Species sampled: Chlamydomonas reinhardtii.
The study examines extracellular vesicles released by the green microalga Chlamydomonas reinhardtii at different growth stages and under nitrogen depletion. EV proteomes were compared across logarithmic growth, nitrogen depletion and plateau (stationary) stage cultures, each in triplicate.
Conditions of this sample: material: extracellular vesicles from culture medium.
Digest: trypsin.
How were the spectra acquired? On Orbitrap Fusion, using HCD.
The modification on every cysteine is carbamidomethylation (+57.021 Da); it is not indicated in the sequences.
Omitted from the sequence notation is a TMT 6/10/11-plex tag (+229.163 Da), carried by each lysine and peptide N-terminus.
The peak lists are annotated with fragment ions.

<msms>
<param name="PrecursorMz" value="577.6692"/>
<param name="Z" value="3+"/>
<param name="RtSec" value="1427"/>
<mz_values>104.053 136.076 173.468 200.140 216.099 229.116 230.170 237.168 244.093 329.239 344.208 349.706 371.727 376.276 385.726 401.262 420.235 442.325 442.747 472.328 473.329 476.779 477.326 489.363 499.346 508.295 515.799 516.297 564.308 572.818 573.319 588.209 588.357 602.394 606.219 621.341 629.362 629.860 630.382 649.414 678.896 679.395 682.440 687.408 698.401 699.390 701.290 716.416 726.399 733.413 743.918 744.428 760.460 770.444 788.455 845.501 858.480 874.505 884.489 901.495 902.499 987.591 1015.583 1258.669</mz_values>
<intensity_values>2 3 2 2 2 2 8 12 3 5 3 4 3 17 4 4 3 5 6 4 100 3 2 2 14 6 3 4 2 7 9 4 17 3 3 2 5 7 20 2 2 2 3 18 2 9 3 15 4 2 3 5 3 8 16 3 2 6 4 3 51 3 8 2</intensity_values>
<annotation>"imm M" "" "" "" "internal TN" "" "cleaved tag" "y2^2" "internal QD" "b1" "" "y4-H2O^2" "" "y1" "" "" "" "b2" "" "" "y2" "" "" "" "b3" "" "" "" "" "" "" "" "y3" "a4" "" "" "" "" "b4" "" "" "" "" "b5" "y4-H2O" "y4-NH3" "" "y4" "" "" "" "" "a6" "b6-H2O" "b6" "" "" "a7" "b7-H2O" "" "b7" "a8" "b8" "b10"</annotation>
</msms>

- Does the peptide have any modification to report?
  No modifications to list.

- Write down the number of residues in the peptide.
  The peptide has 12 residues.

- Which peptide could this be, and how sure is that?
  VLGMGTNIQDPK
Estimated confidence: confident, 99%
Other contenders: none found

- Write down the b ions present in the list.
  b1, b2, b3, b4, b5, b6, b7, b8 and b10.

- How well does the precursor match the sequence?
  A theoretical m/z of 577.6674 puts the error at +3.2 ppm.

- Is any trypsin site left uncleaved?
  Missed cleavages: none.